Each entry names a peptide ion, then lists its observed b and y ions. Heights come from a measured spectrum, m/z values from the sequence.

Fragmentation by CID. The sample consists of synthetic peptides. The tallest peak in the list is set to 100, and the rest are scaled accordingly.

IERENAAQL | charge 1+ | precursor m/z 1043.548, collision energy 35
[331.198:1] [y3]
[399.235:4] [b3]
[516.278:1] [y5]
[528.278:5] [b4]
[642.321:6] [b5]
[645.320:1] [y6]
[713.358:4] [b6]
[784.395:20] [b7]
[801.421:58] [y7]
[912.453:24] [b8]
[930.464:100] [y8]

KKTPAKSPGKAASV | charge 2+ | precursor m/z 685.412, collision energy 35
[257.197:7] [b2]
[358.245:27] [b3]
[455.298:5] [b4]
[475.287:11] [y5]
[506.793:24] [y11^2]
[557.317:24] [y12^2]
[583.356:100] [b12^2]
[621.364:85] [y13^2]
[626.872:65] [b13^2]
[629.362:37] [y7]
[654.430:58] [b6]
[716.394:16] [y8]
[741.462:4] [b7]
[1012.579:92] [y11]
[1023.631:23] [b10]
[1113.626:65] [y12]
[1165.705:9] [b12]

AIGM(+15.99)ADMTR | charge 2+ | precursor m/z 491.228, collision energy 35
[175.119:1] [y1]
[185.128:13] [b2]
[242.150:3] [b3]
[276.167:6] [y2]
[297.139:1] [y5^2]
[370.657:3] [y6^2]
[389.185:8] [b4]
[399.168:37] [y7^2]
[407.207:6] [y3]
[455.710:12] [y8^2]
[460.222:8] [b5]
[522.234:13] [y4]
[575.249:4] [b6]
[593.271:24] [y5]
[706.290:3] [b7]
[740.307:6] [y6]
[797.328:100] [y7]
[807.338:2] [b8]
[910.412:1] [y8]

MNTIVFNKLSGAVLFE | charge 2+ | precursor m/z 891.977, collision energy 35
[295.129:18] [y2]
[347.138:2] [b3]
[408.213:21] [y3]
[460.222:9] [b4]
[482.279:2] [y9^2]
[507.281:16] [y4]
[531.294:3] [b9^2]
[539.301:2] [y10^2]
[559.291:12] [b5]
[578.318:3] [y5]
[603.321:2] [b11^2]
[635.340:10] [y6]
[638.840:18] [b12^2]
[662.369:3] [y12^2]
[688.374:73] [b13^2]
[706.359:8] [b6]
[722.372:25] [y7]
[744.916:46] [b14^2]
[769.435:15] [y14^2]
[818.450:100] [b15^2]
[820.402:10] [b7]
[826.456:17] [y15^2]
[835.456:17] [y8]
[948.497:8] [b8]
[963.551:11] [y9]
[1061.581:21] [b9]
[1077.594:18] [y10]
[1148.613:22] [b10]
[1205.635:6] [b11]
[1224.662:19] [y11]
[1276.672:32] [b12]
[1323.731:14] [y12]
[1375.740:50] [b13]
[1436.815:1] [y13]
[1488.824:25] [b14]
[1537.862:2] [y14]